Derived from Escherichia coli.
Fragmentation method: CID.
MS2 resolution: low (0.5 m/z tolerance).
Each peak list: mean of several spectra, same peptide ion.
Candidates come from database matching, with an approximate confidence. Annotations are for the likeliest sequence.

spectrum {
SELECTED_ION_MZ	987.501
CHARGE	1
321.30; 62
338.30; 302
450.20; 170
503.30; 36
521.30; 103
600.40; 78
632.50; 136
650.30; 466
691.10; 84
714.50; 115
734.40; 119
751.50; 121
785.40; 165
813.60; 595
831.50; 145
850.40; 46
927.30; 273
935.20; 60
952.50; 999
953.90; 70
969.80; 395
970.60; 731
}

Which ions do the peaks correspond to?
338.30: y2
751.50: y7
850.40: y8
521.30: b6
650.30: b7
813.60: b8
734.40: y7-17
503.30: b6-18
632.50: b7-18
785.40: a8
450.20: b5 or y3-17

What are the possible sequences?
HVGGVAEYR, probability 99%

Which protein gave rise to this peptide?
GMP reductase (guaC, P60560), residues 278 to 286.